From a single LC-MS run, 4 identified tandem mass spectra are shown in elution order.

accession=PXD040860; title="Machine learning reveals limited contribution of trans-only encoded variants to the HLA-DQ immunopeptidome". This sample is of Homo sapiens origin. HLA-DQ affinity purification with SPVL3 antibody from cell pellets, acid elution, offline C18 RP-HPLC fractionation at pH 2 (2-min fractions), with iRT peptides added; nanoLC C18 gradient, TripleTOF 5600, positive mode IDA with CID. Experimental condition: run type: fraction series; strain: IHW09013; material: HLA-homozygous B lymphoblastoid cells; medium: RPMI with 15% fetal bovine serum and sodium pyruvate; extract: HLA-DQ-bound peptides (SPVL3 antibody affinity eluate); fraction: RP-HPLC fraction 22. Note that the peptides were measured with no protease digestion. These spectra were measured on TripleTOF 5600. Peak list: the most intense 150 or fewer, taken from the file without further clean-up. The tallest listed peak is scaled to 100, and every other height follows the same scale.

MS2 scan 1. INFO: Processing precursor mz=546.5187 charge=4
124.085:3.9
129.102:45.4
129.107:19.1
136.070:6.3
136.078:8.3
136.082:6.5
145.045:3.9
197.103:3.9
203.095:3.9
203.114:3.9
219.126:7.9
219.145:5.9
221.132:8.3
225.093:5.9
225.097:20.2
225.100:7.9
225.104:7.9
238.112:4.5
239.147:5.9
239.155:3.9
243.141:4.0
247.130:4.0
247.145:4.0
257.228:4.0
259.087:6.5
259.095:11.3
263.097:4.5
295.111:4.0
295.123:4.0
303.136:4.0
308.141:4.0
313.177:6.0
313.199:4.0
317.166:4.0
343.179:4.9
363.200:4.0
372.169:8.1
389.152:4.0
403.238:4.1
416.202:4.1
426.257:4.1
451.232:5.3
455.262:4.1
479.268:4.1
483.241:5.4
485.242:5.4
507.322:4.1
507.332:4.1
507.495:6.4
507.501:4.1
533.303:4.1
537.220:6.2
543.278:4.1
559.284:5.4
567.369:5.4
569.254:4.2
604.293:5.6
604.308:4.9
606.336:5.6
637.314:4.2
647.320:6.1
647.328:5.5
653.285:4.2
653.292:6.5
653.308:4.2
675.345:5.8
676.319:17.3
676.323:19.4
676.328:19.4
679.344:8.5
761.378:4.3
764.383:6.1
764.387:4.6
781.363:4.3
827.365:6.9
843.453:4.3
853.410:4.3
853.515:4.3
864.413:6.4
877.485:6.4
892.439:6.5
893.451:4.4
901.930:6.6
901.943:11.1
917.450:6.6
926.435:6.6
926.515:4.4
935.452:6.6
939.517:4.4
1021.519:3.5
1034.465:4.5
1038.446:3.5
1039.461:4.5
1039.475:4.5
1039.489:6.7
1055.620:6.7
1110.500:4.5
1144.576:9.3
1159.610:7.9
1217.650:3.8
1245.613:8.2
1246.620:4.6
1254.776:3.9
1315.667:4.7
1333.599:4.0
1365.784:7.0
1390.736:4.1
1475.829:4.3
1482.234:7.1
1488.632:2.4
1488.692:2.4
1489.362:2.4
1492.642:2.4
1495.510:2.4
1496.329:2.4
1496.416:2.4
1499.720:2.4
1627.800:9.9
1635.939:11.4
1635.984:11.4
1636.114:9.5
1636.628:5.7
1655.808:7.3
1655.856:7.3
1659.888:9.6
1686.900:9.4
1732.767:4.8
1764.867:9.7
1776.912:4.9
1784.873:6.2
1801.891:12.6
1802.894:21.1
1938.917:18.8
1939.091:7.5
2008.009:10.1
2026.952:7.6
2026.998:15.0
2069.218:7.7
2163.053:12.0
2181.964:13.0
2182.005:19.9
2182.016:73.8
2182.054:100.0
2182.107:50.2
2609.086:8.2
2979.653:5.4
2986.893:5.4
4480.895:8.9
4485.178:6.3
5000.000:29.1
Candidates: {"GVSHFFRELAEEKREGYE": "high"}
Modifications: none; Precursor mass error: +0.6 ppm; Taxon: Homo sapiens; Measured neutral mass: 2182.046 Da
Interpreted peaks:
ion	m/z
a2+	129.10
Y immonium	136.08
b7++	416.20
y16++++	507.50
b11++	637.31
y15+++	647.32
a6+	647.33
y5+	653.29
b6+	675.35
y16+++	676.32
b17+++	679.34
y6-NH3+	764.38
y6+	781.36
y7-H2O+	892.44
y7-H2O+ isotope	893.45
y14++	901.94
y8+	1039.48
y9+	1110.50
b10+	1144.58
y13+	1655.81
b14+	1686.90
y14-H2O+	1784.87
y14+	1802.89
y16+	2026.95

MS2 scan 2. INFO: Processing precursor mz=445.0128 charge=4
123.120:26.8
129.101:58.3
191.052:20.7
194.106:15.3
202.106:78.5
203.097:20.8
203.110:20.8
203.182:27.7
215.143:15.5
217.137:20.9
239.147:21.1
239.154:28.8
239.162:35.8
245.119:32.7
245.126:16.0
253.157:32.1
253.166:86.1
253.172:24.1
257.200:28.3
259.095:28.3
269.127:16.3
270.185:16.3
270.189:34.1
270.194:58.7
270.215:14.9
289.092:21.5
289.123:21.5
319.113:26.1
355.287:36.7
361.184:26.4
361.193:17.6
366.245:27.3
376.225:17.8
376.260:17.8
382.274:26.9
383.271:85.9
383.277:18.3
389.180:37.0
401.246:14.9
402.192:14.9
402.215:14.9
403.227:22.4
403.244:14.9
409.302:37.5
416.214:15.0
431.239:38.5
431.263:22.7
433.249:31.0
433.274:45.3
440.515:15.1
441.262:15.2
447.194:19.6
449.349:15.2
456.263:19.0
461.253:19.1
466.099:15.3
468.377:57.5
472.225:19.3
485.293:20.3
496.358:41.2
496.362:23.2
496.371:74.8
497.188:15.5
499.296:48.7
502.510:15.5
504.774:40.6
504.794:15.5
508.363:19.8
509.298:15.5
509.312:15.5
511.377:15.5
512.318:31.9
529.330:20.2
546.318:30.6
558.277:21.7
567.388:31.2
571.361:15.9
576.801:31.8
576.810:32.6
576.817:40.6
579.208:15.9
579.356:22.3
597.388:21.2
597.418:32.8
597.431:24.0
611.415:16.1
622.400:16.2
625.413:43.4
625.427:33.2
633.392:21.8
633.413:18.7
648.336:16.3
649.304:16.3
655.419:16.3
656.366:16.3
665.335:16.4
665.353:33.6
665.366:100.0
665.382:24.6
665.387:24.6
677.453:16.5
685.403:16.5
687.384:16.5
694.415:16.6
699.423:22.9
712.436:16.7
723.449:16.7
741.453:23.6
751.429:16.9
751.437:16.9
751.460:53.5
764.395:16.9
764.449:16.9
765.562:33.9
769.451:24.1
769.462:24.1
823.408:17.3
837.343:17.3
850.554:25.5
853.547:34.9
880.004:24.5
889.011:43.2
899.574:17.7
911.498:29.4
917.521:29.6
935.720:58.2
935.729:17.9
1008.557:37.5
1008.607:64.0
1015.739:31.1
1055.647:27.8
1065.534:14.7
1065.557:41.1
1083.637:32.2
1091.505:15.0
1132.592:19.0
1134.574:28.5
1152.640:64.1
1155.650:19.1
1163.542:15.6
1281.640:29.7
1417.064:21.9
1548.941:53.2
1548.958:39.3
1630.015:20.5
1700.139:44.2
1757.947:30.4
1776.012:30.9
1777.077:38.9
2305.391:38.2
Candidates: {"LRILESGPFVSCVKKT": "fairly high"}
Modifications: none; Precursor mass error: +14.2 ppm; Taxon: Bos taurus; Measured neutral mass: 1776.022 Da
Interpreted peaks:
ion	m/z
b2-NH3+	253.17
b2+	270.19
a3+	355.29
b3-NH3+	366.25
b7-H2O++	376.23
y3+	376.26
b3+	383.27
int. RIL	383.28
int. SGPF	389.18
parent-H2O++++	440.52
y8++	456.26
b4+	496.36
y9++	504.77
int. RILE	512.32
y11++	576.81
a5+	597.42
b5+	625.41
y6-NH3+	648.34
y6+	665.37
b6-H2O+	694.42
b6+	712.44
a7+	741.45
b7-H2O+	751.46
y7+	764.45
b7+	769.46
parent++	889.01
y8+	911.50
y9+	1008.56
y10+	1065.56
y11-H2O+	1134.57
y11+	1152.64
y12+	1281.64

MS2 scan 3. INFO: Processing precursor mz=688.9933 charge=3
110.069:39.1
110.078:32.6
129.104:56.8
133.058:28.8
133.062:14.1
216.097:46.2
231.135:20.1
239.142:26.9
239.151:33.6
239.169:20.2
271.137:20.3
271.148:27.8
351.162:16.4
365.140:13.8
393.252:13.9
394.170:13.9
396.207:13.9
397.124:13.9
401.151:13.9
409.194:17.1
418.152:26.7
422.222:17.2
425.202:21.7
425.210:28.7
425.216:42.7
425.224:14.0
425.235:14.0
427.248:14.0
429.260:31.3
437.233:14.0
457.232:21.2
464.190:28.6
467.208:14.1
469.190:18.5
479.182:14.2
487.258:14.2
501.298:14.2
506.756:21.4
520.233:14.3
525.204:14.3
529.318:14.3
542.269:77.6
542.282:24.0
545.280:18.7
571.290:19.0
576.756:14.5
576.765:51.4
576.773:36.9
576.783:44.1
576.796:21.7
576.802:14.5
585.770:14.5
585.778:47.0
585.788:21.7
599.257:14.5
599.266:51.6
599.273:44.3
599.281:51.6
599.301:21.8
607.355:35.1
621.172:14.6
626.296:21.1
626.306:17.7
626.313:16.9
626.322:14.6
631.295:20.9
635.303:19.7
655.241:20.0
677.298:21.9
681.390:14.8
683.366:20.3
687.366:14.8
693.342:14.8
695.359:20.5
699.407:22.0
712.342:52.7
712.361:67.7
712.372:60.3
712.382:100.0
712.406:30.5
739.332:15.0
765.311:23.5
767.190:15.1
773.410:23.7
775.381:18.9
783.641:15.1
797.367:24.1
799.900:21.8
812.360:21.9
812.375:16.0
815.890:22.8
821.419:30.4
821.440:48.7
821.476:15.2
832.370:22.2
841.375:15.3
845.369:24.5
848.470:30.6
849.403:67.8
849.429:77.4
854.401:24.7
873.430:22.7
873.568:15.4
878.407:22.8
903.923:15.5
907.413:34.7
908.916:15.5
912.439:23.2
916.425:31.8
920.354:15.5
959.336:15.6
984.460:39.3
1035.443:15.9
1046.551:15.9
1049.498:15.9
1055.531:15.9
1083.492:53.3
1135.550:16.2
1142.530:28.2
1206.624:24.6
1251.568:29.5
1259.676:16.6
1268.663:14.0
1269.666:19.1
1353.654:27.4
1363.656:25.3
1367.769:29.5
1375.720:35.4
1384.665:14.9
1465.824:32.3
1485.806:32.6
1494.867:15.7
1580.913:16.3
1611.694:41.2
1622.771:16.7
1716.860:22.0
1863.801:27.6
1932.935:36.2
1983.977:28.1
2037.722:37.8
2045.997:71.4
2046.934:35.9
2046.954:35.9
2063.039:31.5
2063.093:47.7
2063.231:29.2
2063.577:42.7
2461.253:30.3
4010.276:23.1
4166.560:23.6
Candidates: {"SPREELHYASVVFDSNTN": "high"}
Modifications: none; Precursor mass error: +1.6 ppm; Taxon: Homo sapiens; Measured neutral mass: 2063.958 Da
Interpreted peaks:
ion	m/z
H immonium	110.07
y1+	133.06
y2-H2O+	216.10
y4-NH3+	418.15
b7++	425.22
b8++	506.76
b9++	542.27
a5+	571.29
b10-H2O++	576.77
b10++	585.78
b5+	599.28
b11-H2O++	626.31
b11++	635.30
y12++	677.30
b6-NH3+	695.36
b6+	712.36
b14++	815.89
a7+	821.42
b7-NH3+	832.37
b7+	849.43
y15-NH3++	854.40
y8-NH3+	878.41
b16-H2O++	907.41
b16++	916.43
y10-H2O+	1035.44
a9+	1055.53
b9+	1083.49
b11-H2O+	1251.57
b11+	1269.67
y12+	1353.65
y16-NH3+	1863.80
b17+	1932.94

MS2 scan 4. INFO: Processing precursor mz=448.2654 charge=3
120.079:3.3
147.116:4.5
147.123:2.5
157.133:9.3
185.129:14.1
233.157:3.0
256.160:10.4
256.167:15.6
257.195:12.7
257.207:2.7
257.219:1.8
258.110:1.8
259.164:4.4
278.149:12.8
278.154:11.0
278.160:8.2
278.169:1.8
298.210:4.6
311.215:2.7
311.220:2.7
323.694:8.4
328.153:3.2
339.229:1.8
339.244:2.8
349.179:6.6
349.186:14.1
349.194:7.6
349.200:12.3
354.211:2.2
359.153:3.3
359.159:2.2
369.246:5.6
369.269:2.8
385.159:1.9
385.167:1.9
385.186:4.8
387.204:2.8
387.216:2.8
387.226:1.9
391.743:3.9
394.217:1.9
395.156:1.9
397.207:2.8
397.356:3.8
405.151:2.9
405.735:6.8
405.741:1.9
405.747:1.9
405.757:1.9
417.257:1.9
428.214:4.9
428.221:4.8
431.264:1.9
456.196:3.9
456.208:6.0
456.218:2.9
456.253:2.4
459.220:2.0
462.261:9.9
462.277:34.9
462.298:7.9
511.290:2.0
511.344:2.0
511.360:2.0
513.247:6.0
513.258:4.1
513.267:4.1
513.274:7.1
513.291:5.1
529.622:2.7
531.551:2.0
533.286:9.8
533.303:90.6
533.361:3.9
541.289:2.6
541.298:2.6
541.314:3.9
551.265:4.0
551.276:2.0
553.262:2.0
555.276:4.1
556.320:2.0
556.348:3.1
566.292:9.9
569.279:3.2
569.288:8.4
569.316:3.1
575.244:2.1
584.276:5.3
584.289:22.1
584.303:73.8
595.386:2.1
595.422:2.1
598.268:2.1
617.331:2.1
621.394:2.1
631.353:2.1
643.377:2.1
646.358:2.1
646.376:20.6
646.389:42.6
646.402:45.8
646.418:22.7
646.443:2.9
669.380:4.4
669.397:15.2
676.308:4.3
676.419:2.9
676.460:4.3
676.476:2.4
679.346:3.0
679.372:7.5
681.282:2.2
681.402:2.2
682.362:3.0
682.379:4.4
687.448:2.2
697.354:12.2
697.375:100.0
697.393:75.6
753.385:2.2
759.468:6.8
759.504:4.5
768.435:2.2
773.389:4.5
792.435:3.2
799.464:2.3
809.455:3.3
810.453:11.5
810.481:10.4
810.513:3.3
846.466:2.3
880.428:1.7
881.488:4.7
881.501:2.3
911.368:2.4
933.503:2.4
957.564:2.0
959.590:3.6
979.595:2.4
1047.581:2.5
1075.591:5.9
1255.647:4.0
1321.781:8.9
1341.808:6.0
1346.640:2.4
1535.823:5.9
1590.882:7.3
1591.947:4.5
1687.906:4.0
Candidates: {"KPTEGALIALAMK": "high"}
Modifications: none; Precursor mass error: +4.0 ppm; Taxon: Homo sapiens; Measured neutral mass: 1341.774 Da
Interpreted peaks:
ion	m/z
y1+	147.12
int. ALA	256.17
int. EGA	258.11
y2+	278.15
int. ALI	298.21
y6++	323.69
int. PTE	328.15
y3+	349.19
b7++	349.20
int. TEGA	359.16
int. ALIA	369.25
int. PTEG	385.17
int. ALAM	387.20
b8++	405.74
int. PTEGA	456.21
b4+	456.25
y4+	462.28
b5+	513.27
y5+	533.30
b6-H2O+	566.29
int. PTEGAL	569.29
b6+	584.30
y6+	646.40
a7+	669.40
b7-H2O+	679.37
b7+	697.39
y7+	759.47
b8-H2O+	792.44
b8+	810.48
b9+	881.49
b11-H2O+	1047.58